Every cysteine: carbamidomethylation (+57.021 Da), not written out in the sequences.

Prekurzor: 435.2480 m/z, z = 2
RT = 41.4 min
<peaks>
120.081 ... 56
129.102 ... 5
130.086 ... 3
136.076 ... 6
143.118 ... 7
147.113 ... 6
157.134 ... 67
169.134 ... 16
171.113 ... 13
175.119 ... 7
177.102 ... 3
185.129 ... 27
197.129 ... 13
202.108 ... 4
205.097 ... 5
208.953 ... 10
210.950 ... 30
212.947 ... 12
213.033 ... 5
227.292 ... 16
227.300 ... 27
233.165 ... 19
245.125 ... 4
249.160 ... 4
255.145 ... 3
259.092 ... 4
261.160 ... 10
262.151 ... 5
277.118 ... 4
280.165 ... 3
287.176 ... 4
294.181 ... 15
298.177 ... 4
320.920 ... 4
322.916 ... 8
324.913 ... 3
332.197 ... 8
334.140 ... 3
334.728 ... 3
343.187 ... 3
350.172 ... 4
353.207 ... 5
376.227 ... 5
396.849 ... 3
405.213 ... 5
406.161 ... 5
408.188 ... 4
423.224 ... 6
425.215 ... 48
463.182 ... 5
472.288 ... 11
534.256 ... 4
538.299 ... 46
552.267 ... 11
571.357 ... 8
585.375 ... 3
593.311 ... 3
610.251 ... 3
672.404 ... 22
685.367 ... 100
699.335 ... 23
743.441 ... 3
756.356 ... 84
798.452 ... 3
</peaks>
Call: ALFLYSR
How sure: 0.99
Formula: C42H64N10O10 | Calculated mass: 868.4807 Da | Error: +0.9 ppm | Share of listed intensity explained: 48% | Bonds covered: 6 of 6 | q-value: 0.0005 | Organism: Homo sapiens | Stretches of unproven order: none
Explained peaks:
<peaks>
120.081 ... 56 "imm. F"
129.102 ... 5 "n/a"
130.086 ... 3 "n/a"
136.076 ... 6 "imm. Y"
143.118 ... 7 "n/a"
147.113 ... 6 "n/a"
157.134 ... 67 "a2+"
169.134 ... 16 "n/a"
171.113 ... 13 "n/a"
175.119 ... 7 "y1+"
177.102 ... 3 "n/a"
185.129 ... 27 "b2+"
197.129 ... 13 "n/a"
202.108 ... 4 "n/a"
205.097 ... 5 "n/a"
208.953 ... 10 "n/a"
210.950 ... 30 "n/a"
212.947 ... 12 "n/a"
213.033 ... 5 "n/a"
227.292 ... 16 "n/a"
227.300 ... 27 "n/a"
233.165 ... 19 "LF-CO internal"
245.125 ... 4 "y2-NH3+"
249.160 ... 4 "n/a"
255.145 ... 3 "n/a"
259.092 ... 4 "n/a"
261.160 ... 10 "LF internal"
262.151 ... 5 "y2+"
277.118 ... 4 "n/a"
280.165 ... 3 "n/a"
287.176 ... 4 "n/a"
294.181 ... 15 "n/a"
298.177 ... 4 "n/a"
320.920 ... 4 "n/a"
322.916 ... 8 "n/a"
324.913 ... 3 "n/a"
332.197 ... 8 "b3+"
334.140 ... 3 "n/a"
334.728 ... 3 "n/a"
343.187 ... 3 "y5++"
350.172 ... 4 "n/a"
353.207 ... 5 "n/a"
376.227 ... 5 "n/a"
396.849 ... 3 "n/a"
405.213 ... 5 "n/a"
406.161 ... 5 "n/a"
408.188 ... 4 "y3-NH3+"
423.224 ... 6 "n/a"
425.215 ... 48 "y3+"
463.182 ... 5 "n/a"
472.288 ... 11 "n/a"
534.256 ... 4 "n/a"
538.299 ... 46 "y4+"
552.267 ... 11 "n/a"
571.357 ... 8 "n/a"
585.375 ... 3 "n/a"
593.311 ... 3 "n/a"
610.251 ... 3 "n/a"
672.404 ... 22 "n/a"
685.367 ... 100 "y5+"
699.335 ... 23 "n/a"
743.441 ... 3 "n/a"
756.356 ... 84 "n/a"
798.452 ... 3 "y6+"
</peaks>

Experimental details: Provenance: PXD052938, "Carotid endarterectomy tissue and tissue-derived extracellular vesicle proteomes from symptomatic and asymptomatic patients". organism=Homo sapiens. Proteolysis was carried out with trypsin. Fragmentation by HCD; spectra measured on Orbitrap Exploris 480.